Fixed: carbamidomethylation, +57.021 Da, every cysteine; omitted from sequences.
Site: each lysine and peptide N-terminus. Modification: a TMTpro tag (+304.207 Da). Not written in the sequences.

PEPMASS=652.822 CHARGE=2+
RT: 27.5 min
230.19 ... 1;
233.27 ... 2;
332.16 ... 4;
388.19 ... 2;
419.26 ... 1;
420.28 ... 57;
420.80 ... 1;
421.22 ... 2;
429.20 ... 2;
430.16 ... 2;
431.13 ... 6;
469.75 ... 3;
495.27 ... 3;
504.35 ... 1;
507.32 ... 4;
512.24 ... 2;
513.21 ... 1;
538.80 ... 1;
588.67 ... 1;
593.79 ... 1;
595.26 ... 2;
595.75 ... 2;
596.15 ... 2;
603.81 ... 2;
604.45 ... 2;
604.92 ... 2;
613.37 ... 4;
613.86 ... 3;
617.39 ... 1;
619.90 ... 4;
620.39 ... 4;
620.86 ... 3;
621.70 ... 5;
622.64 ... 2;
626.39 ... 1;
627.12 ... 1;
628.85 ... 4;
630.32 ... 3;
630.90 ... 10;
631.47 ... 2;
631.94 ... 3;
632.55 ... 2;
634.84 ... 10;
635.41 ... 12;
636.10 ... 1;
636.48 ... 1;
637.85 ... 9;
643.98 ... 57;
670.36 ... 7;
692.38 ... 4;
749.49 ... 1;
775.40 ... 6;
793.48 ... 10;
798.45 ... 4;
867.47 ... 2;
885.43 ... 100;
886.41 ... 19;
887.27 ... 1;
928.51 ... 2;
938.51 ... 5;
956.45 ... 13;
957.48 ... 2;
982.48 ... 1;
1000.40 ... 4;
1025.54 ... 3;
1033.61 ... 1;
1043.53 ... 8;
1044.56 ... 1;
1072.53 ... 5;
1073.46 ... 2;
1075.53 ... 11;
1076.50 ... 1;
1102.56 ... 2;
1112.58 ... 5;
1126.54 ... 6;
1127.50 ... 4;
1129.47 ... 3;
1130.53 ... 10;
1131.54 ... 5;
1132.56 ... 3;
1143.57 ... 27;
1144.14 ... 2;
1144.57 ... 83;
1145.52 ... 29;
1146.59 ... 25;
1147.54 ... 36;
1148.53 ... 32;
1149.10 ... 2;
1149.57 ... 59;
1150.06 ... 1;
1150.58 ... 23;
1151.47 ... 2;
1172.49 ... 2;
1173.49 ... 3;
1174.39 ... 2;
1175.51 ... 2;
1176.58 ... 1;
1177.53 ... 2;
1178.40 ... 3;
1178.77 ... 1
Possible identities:
  DSQGTYSSR (very high)
Molecular formula: C47[13C]7H86N14[15N]2O21
Theoretical neutral mass: 1303.6329 Da
Share of listed intensity explained: 41%
Cleavages seen: 8 of 8
Protein's organism: Homo sapiens
Measured neutral mass: 1303.629 Da
Residues whose order the peaks leave open: none
Fragment matches: y3-NH3 = 332.16, b1 = 420.28, y4-NH3 = 495.27, b2 = 507.32, y4 = 512.24, y5 = 613.37, b3 = 635.41, precursor-H2O++ = 643.98, y6 = 670.36, b4 = 692.38, b5-H2O = 775.40, b5 = 793.48, y7 = 798.45, y8 = 885.43, y8 13C = 886.41, b6-H2O = 938.51, b6 = 956.45, b6 13C = 957.48, b7-H2O = 1025.54, b7 = 1043.53, b7 13C = 1044.56, b8-H2O = 1112.58, b8 = 1130.53, b8 13C = 1131.54

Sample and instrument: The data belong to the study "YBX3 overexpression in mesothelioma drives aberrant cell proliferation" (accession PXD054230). The sample is from Homo sapiens. The sample: material: cultured cells; mixed conditions: mesothelioma patient-derived cell lines 7T, 8T, 13T and healthy primary control cells. Digestion of the proteins employed trypsin. The instrument in this experiment was Orbitrap Fusion Lumos; ions were fragmented by CID. Fragment m/z values are accurate only to about 0.5.